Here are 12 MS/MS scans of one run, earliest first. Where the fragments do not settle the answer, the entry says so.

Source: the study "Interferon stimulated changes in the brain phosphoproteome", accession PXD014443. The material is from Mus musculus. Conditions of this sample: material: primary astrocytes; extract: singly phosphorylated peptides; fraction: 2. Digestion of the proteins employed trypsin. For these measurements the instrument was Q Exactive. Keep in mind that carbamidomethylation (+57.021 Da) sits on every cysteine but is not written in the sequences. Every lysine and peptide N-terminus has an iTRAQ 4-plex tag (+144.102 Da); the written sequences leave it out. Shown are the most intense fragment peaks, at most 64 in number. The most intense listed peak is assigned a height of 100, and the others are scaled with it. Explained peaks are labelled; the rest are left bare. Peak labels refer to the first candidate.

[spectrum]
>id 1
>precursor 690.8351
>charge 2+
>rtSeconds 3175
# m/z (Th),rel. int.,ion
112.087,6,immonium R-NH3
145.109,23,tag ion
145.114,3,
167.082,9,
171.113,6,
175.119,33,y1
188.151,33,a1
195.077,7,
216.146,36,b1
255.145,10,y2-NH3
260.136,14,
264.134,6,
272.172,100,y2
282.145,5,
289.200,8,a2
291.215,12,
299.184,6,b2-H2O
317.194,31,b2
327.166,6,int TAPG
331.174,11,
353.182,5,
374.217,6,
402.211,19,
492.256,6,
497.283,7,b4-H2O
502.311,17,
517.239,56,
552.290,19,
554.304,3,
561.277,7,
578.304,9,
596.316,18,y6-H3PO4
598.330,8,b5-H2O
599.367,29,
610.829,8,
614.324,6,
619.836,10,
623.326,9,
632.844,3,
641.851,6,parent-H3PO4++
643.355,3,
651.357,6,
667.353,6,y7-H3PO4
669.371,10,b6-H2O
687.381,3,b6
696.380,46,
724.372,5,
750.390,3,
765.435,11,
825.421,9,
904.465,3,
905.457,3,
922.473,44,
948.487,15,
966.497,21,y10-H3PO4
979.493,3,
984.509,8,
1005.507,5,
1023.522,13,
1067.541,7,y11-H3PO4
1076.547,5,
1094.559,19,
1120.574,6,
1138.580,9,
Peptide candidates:
- ATPTTAPGTS[Phospho]PR (probable)
Bond coverage: 5 of 11 | Protein: Arf-GAP with GTPase, ANK repeat and PH domain-containing protein 3 (Agap3, Q8VHH5)

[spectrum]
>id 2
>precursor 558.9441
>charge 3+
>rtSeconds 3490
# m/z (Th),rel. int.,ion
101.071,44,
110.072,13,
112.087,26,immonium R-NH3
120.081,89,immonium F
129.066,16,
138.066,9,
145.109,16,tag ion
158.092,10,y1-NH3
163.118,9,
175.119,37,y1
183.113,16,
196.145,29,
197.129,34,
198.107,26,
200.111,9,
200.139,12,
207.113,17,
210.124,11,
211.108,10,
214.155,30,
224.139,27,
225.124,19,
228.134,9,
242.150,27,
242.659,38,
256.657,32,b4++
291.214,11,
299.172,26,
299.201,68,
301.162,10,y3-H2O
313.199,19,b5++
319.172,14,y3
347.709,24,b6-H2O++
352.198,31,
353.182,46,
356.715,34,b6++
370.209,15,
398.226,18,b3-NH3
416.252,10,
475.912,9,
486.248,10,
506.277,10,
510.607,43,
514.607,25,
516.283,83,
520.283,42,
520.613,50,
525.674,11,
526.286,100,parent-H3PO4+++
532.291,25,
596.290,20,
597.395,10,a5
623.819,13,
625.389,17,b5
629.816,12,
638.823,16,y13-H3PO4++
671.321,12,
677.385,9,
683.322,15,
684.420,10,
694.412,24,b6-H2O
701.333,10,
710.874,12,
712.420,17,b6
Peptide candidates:
- RGGPISFSSS[Phospho]RSGR (unlikely)
- RGGPISFSS[Phospho]SRSGR (unlikely)
- RGGPISFS[Phospho]SSRSGR (unlikely)
Protein: Myosin-10 (Myh10, Q61879)

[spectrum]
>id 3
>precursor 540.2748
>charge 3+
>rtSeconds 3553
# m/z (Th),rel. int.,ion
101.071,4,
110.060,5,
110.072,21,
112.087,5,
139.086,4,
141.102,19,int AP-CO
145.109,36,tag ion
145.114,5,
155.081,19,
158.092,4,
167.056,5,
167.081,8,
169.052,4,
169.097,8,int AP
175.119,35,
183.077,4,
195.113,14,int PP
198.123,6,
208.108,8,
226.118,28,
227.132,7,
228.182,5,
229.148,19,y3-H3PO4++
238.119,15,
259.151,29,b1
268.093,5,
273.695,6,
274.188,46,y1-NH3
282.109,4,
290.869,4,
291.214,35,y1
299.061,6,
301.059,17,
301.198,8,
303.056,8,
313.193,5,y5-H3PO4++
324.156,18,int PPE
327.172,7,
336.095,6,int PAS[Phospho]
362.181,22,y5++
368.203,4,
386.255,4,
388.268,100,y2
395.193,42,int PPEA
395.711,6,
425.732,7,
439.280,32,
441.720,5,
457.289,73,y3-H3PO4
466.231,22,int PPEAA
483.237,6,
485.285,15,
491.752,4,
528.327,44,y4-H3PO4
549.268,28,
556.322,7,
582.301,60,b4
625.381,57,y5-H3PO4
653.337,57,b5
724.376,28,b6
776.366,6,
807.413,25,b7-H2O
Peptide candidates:
- NPPEAATAPAS[Phospho]PK (confident)
Bond coverage: 7 of 12 | Protein: Neural cell adhesion molecule 1 (Ncam1, P13595)

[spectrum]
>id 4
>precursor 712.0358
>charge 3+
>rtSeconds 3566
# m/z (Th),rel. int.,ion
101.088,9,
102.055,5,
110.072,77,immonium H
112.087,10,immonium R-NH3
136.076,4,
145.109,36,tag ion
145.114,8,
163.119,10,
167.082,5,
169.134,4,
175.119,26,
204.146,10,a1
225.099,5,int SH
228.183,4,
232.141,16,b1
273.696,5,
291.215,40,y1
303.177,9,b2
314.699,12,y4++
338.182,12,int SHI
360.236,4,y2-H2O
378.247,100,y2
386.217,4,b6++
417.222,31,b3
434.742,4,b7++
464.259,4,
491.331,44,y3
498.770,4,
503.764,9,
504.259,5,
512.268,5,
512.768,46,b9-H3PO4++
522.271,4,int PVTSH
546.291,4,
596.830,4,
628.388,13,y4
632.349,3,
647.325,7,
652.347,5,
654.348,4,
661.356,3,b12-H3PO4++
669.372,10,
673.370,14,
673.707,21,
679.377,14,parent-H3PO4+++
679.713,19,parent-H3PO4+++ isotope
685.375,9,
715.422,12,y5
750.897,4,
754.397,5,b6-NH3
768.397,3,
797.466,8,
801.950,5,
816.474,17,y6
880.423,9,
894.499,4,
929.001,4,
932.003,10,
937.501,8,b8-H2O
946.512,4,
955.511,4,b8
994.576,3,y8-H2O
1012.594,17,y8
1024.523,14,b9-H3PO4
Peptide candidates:
- SANPTRPSS[Phospho]PVTSHISK (confident)
Bond coverage: 13 of 16 | Protein: Ubiquitin carboxyl-terminal hydrolase BAP1 (Bap1, Q99PU7)

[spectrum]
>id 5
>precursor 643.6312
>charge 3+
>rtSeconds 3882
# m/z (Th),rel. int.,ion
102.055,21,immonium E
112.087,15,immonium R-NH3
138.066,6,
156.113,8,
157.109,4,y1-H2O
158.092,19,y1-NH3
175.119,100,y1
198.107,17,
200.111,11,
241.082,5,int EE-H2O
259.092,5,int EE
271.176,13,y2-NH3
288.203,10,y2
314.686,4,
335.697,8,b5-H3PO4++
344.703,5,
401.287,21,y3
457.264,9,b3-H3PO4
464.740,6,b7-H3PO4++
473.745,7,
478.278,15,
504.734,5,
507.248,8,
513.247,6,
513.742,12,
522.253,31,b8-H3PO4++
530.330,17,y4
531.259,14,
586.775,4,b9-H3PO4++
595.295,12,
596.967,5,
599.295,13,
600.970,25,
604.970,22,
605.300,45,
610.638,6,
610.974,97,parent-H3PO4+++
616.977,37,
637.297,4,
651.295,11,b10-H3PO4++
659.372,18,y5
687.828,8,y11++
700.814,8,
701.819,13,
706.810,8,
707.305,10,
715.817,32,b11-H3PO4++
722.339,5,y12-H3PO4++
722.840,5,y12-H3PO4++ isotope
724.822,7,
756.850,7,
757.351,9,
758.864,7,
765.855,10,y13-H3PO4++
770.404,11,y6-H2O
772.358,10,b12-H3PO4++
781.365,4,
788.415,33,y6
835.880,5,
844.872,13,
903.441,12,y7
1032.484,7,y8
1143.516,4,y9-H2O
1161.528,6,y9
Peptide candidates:
- RSS[Phospho]GREEDEEELLR (likely)
- RS[Phospho]SGREEDEEELLR (unlikely)
Protein: Actin-binding LIM protein 1 (Ablim1, Q8K4G5)

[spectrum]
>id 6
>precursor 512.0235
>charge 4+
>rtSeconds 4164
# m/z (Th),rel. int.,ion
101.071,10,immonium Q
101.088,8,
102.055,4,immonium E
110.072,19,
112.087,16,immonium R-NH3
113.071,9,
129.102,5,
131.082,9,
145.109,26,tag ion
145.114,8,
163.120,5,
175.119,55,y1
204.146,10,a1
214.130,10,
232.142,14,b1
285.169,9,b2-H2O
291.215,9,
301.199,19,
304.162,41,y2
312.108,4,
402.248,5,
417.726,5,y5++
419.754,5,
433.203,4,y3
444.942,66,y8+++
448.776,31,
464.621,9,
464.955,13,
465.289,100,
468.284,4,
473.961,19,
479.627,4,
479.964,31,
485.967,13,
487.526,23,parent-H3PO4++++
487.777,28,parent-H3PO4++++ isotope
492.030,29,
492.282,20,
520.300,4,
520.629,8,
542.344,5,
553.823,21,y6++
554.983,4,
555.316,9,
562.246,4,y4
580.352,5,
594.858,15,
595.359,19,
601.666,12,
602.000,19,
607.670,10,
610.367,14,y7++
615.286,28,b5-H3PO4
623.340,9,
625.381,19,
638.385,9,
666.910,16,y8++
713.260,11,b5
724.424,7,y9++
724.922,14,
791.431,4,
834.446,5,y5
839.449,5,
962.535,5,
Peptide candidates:
- SAS[Phospho]QDLIKKEEER (possible)
- S[Phospho]ASQDLIKKEEER (possible)
Protein: LIM and calponin homology domains-containing protein 1 (Limch1, Q3UH68)

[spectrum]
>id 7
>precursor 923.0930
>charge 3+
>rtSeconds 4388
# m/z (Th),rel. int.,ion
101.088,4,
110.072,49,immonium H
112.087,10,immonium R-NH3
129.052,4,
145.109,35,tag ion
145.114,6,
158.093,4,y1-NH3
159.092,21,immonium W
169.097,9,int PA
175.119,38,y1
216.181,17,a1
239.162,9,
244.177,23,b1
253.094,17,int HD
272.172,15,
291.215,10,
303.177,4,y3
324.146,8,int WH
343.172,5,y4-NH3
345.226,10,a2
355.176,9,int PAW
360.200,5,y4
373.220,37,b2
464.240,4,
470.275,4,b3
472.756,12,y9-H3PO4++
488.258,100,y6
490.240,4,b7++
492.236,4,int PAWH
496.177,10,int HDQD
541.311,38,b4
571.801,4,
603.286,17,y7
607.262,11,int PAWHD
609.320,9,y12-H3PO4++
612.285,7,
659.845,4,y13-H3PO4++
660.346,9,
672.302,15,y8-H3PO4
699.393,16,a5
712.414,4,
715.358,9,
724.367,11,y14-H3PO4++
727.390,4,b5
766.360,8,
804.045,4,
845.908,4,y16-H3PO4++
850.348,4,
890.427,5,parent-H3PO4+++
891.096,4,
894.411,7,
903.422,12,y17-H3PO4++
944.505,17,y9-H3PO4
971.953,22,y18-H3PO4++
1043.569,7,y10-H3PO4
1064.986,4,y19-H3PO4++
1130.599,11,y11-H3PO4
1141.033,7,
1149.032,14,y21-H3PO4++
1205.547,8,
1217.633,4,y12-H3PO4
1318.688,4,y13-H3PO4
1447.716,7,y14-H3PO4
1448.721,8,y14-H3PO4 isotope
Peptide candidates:
- VEPAWHDQDETSSVKS[Phospho]DGAGGAR (confident)
Bond coverage: 11 of 22 | Protein: La-related protein 1 (Larp1, Q6ZQ58)

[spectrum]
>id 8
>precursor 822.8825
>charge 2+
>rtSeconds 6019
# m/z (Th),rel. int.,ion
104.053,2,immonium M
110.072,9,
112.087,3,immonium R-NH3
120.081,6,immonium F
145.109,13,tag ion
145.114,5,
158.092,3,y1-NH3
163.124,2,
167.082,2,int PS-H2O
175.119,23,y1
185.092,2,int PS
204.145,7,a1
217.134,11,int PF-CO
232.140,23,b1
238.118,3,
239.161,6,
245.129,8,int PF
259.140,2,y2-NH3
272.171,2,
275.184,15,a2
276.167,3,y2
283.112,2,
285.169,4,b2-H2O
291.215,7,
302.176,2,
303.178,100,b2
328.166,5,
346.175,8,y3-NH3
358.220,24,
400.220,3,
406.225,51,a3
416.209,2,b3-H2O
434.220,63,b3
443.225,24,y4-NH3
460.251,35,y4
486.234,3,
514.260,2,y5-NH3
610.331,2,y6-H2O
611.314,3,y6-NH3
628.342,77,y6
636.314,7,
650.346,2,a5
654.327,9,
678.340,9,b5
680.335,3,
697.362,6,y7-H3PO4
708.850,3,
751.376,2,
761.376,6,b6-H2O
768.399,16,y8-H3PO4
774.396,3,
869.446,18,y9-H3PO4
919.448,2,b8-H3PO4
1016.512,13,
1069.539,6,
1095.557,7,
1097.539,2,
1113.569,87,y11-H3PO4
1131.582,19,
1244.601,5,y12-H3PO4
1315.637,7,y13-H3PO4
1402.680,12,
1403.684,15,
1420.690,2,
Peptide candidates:
- SAMPFTAS[Phospho]PAPSTR (confident)
Bond coverage: 8 of 13 | Protein: PDZ and LIM domain protein 1 (Pdlim1, O70400)

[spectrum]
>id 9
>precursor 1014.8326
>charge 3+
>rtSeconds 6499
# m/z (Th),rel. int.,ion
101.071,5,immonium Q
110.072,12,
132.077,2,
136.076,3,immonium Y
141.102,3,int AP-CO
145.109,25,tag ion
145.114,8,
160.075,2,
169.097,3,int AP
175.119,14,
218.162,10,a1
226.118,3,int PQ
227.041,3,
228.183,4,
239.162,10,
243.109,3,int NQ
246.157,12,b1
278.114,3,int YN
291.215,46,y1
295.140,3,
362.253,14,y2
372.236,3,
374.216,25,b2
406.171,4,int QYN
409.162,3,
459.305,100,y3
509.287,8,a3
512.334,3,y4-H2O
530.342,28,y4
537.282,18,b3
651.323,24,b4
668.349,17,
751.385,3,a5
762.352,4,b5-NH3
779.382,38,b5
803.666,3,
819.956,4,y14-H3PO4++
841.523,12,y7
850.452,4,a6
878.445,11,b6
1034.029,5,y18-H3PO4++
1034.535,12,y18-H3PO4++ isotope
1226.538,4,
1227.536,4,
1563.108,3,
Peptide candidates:
- TQYNQVPSEDFERAPQS[Phospho]PTLAPAK (probable)
Bond coverage: 11 of 23 | Protein: Coxsackievirus and adenovirus receptor homolog (Cxadr, P97792)

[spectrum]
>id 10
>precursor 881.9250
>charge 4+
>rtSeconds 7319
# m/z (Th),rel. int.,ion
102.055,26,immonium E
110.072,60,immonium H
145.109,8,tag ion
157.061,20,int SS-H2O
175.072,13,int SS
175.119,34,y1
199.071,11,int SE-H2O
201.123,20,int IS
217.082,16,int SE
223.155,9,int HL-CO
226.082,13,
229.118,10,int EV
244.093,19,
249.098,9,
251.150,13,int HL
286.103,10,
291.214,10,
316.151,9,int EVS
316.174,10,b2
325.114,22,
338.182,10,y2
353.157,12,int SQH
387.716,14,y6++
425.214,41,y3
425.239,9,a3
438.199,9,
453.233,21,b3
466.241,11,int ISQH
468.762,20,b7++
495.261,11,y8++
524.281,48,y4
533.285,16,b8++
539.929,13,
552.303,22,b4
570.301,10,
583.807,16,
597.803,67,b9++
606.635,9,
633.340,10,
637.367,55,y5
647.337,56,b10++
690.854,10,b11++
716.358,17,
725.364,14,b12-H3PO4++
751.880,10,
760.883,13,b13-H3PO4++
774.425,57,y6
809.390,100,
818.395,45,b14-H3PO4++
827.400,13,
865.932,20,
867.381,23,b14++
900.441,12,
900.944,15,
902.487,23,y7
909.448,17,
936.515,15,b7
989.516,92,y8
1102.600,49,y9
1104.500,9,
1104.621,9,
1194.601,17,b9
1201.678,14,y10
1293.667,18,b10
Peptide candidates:
- GNHVIRDEEVSS[Phospho]ADISSSSEVISQHLVSYR (probable)
Bond coverage: 19 of 29 | Protein: Nucleoprotein TPR (Tpr, F6ZDS4)

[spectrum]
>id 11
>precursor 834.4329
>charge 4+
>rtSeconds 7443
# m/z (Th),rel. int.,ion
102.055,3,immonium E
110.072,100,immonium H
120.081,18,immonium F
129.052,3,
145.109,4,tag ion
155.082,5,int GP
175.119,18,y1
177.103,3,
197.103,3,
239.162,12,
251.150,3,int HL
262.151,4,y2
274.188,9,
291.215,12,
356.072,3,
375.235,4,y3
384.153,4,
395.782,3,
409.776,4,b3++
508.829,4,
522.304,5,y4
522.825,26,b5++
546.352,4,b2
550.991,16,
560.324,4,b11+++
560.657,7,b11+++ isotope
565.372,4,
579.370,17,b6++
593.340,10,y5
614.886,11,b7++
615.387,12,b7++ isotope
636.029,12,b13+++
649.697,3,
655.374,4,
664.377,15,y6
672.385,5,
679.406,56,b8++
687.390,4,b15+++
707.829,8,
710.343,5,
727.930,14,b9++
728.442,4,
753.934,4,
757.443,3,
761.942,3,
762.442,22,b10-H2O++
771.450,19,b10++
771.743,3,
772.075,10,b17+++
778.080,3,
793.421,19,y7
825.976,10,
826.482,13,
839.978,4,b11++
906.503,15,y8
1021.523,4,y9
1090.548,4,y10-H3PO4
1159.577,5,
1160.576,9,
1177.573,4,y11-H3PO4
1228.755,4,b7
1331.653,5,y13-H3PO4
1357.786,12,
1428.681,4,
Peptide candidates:
- KEKPELAEPSHLNGPSS[Phospho]DLEAAFLSR (likely)
- KEKPELAEPSHLNGPS[Phospho]SDLEAAFLSR (unlikely)
Protein: Serine/threonine-protein kinase WNK1 (Wnk1, P83741)

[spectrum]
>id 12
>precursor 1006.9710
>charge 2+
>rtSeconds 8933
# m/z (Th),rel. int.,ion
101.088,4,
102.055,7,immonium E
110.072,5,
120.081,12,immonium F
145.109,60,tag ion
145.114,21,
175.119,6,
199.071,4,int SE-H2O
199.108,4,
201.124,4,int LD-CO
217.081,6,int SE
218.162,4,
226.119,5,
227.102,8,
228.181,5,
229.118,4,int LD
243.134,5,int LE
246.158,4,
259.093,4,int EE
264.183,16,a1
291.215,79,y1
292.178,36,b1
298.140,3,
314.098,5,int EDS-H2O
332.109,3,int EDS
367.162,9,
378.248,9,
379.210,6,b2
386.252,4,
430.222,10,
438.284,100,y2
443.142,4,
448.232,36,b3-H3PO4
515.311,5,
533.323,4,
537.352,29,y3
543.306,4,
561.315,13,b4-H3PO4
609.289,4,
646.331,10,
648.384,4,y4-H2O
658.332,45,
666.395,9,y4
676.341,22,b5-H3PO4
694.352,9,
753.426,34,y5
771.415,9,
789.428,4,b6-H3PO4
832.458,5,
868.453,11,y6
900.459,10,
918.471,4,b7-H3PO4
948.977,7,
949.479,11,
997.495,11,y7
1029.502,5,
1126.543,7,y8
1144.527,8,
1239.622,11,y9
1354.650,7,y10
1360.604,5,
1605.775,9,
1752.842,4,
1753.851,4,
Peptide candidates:
- FSS[Phospho]LDLEEDSEVFK (confident)
Bond coverage: 12 of 13 | Protein: PDZ and LIM domain protein 2 (Pdlim2, Q8R1G6)